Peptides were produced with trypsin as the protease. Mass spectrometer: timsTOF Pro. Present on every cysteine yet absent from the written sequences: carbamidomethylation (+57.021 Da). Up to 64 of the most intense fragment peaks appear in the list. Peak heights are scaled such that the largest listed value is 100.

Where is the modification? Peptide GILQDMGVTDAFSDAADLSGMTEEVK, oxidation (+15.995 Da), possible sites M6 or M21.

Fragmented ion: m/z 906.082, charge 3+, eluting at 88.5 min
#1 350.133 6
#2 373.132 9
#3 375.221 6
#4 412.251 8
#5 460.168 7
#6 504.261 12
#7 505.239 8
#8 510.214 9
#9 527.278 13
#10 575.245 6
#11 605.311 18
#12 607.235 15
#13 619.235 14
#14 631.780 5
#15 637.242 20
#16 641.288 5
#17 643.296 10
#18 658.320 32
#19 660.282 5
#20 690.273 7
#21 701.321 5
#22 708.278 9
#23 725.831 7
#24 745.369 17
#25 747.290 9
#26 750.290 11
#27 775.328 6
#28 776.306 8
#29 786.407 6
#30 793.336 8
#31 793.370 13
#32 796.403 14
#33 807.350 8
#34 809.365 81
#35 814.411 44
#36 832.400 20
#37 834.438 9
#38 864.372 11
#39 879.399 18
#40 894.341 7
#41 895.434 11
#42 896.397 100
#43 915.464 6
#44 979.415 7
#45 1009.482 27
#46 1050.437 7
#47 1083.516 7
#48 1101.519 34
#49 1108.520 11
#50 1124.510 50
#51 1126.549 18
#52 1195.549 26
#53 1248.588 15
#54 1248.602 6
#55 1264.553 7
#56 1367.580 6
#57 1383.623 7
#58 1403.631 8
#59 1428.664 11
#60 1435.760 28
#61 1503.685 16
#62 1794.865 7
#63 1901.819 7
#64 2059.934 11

It sits on M21: GILQDMGVTDAFSDAADLSGM[Oxidation]TEEVK. Evidence: y7 at 809.365, y8 at 896.397 and y10 at 1124.510. Fits M21. Does not fit M6.

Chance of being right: 99%
Peak annotations: 350.133 int FSD, 373.132 int DAAD, 375.221 y3, 412.251 b4, 504.261 y4, 505.239 y9(2+), 527.278 b5, 605.311 y5, 641.288 b6-NH3, 658.320 b6, 745.369 y7-CH4SO, 796.403 b8-H2O, 809.365 y7, 814.411 b8, 832.400 y8-CH4SO, 896.397 y8, 915.464 b9, 1009.482 y9, 1083.516 b11-H2O, 1101.519 b11, 1124.510 y10, 1195.549 y11, 1248.588 b12, 1264.553 y24-H2O(2+), 1503.685 b15-H2O